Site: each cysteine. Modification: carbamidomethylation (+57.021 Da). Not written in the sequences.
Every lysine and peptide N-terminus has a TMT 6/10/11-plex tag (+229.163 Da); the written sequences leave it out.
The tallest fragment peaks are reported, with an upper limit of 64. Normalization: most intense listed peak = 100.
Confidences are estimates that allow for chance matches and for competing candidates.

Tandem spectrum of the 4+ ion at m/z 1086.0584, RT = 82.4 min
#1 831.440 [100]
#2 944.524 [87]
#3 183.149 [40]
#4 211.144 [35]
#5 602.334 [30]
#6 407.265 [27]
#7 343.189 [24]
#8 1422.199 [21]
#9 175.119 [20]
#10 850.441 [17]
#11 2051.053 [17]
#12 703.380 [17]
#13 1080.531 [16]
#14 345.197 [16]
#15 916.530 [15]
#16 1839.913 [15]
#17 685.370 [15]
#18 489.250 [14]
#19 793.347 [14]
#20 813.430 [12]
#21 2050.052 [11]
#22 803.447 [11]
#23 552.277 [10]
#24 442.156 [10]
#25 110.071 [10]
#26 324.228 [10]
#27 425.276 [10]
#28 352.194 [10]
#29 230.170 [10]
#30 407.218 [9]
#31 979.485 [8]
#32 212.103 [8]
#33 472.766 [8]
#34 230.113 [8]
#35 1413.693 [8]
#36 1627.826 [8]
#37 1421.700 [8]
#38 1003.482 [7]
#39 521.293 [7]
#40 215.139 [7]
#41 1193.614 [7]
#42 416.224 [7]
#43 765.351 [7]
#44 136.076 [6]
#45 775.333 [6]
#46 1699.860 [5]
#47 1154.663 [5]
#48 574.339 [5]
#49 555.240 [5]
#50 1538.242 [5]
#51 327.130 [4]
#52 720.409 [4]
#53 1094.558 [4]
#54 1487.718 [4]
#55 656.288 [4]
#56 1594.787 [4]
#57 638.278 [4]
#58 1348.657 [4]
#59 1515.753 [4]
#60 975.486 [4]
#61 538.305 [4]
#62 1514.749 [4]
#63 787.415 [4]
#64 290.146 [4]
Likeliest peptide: N[Deamidated]GSITQIPILTMPNDDITHPIPDLTGYITEGQIYVDR
Assignment confidence: very strong, 99%
Modifications: deamidation on N1; Formula: C190[13C]4H307N46[15N]O63S; Precursor mass error: -1.0 ppm; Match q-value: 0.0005; Neutral mass: 4340.204 Da; Residues the ladder does not order: G2-S3, P8-I9, L10-M12, P13-H19, P20-I21, P22-D23, G26-Y27, G31-I33, Y34-V35
Ions assigned: {"b6": 831.440, "b7": 944.524, "internal IP-CO": 183.149, "internal IP": 211.144, "b4": 602.334, "y25++ iso1": 1422.199, "y1": 175.119, "y7": 850.441, "y18 iso1": 2051.053, "b5": 703.380, "y9": 1080.531, "b1": 345.197, "a7": 916.530, "y16": 1839.913, "b5-H2O": 685.370, "b3": 489.250, "b6-H2O": 813.430, "y18": 2050.052, "a6": 803.447, "y4": 552.277, "internal PNDD": 442.156, "H immonium": 110.071, "internal IPI": 324.228, "internal PILT": 425.276, "intact tag": 230.170, "y8": 979.485, "internal PN": 212.103, "internal TQ": 230.113, "y12": 1413.693, "y14": 1627.826, "y25++": 1421.700, "internal IT": 215.139, "y10": 1193.614, "Y immonium": 136.076, "b9": 1154.663, "a4": 574.339, "internal PNDDI": 555.240, "internal PND": 327.130, "internal PNDDIT": 656.288, "y13 iso1": 1515.753, "y13": 1514.749, "y2": 290.146}

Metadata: Species of origin: Mus musculus. Conditions of this sample: strain: C57BL/6N; sex: male and female mixed in TMT set. Digestion protease: trypsin. Spectra were acquired by HCD fragmentation; the instrument was Orbitrap Exploris 240.